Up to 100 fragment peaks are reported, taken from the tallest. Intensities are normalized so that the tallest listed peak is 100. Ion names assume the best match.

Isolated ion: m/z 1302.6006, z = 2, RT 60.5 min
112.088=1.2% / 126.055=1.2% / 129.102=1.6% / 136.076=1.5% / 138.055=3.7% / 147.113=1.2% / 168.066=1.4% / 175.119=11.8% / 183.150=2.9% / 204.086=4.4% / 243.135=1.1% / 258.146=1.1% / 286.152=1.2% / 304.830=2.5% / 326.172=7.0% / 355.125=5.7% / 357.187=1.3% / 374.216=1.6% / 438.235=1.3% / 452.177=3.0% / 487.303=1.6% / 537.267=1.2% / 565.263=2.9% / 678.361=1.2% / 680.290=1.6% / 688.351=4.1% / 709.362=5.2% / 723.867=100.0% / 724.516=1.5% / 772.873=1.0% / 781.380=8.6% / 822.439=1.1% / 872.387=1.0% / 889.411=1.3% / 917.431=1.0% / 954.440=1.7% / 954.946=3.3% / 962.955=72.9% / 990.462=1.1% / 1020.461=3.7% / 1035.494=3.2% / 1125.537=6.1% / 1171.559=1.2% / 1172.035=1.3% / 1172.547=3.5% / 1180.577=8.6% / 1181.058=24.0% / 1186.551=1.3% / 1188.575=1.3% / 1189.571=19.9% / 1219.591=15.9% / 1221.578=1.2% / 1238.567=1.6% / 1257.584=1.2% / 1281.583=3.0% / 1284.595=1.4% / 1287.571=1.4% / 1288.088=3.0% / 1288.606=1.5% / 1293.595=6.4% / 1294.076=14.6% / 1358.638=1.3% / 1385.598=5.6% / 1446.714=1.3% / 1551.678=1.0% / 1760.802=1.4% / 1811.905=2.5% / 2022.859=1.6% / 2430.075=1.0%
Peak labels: y1 +R (175.119); y3 +AQ (374.216); y4 +L (487.303); y10 (1219.591); y11 2+ +R (688.351); y12 +A (1446.714); y12 2+ (723.867); y13 2+ +D (781.380); y15 2+ +SE (889.411); y16 2+ +F (962.955); y17 2+ +D (1020.461); y19 2+ +PI (1125.537); y20 2+ +Q (1189.571); b3 +(-17.03)-QDQ (355.125); b4 +P (452.177); b5 +I (565.263); b6 +D (680.290); b12 (1385.598); b21 (2430.075); y2-NH3 (286.152); y3-NH3 (357.187); y13-NH3 2+ (772.873); y15-NH3 (1760.802); y16-NH3 2+ (954.440); y20-NH3 2+ (1181.058); y21-NH3 2+ (1238.567); b14-H2O (1551.678); a5 (537.267); p-H2O 2+ (1293.595); p-NH3 2+ (1294.076); internal PID (326.172); immonium R-NH3 (112.088); immonium Y (136.076); y16-NH3 2+ 13C (954.946)
Assignment: (-17.03)-QDQPIDFSEDARPSPC(+57.02)YQLAQR
Chance of being right: 90%
Other candidates: none in contention
Chemical formula: C111H166N32O39S
Calculated monoisotopic mass: 2603.1711 Da
Error: +6.0 ppm
Intensity explained: 82%
Taxon: Homo sapiens

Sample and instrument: Taxonomy: Homo sapiens. Sample conditions: material: liver tissue; method: LC-MS/MS, Q Exactive HF. The enzyme used for digestion was trypsin. Method used for fragmentation: HCD.